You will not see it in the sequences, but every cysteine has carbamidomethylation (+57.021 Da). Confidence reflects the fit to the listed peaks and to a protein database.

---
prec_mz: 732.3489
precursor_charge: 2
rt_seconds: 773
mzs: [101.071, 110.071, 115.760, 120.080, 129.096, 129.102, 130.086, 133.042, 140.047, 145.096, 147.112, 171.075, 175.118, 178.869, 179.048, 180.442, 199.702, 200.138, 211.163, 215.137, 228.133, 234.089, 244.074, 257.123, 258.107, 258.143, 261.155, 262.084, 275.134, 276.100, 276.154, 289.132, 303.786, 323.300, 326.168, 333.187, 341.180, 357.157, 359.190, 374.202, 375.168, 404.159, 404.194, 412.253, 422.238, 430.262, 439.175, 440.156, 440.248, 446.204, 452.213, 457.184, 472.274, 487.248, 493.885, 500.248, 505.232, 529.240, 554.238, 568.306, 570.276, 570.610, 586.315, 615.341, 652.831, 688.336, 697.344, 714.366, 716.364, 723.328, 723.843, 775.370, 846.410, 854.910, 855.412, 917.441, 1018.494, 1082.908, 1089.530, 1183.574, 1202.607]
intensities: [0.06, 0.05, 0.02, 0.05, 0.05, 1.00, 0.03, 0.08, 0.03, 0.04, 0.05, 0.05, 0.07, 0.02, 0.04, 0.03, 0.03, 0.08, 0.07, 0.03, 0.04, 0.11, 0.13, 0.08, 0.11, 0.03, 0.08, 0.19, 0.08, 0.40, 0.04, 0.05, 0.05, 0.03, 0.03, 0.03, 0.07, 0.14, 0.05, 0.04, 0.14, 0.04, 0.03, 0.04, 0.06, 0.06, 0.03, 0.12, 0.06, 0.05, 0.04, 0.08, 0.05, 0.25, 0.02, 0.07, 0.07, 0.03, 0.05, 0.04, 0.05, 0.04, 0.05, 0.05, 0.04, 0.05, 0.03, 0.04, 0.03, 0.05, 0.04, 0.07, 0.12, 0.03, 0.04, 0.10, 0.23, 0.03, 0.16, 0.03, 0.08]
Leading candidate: CTLATAACKPENK, 0.99
Mods: only the fixed ones
Formula: C59H102N18O21S2
Monoisotopic mass: 1462.6908 Da
Mass error: -5.2 ppm
Share of listed intensity explained: 50%
Neutral mass: 1462.683 Da
Peptide ends: one end was not made by the enzyme
Annotation:
- 147.11: y1 +K
- 261.16: y2 +N
- 487.25: y4 +PE
- 615.34: y5 +K
- 775.37: y6 +C
- 846.41: y7 +A
- 917.44: y8 +A
- 1018.49: y9 +T
- 1089.53: y10 +A
- 1202.61: y11 +L
- 262.08: b2 +CT
- 375.17: b3 +L
- 446.20: b4 +A
- 129.10: y1-H2O
- 130.09: y1-NH3
- 244.07: b2-H2O
- 357.16: b3-H2O
- 529.24: b5-H2O
- 133.04: a1
- 234.09: a2
- 723.84: prec-NH3++
- 404.16: internal TAAC

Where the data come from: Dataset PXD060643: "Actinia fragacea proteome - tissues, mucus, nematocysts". The sample comes from Actinia fragacea. Enzyme used for proteolysis: trypsin. The measurements used Q Exactive HF as the mass spectrometer and HCD for fragmentation.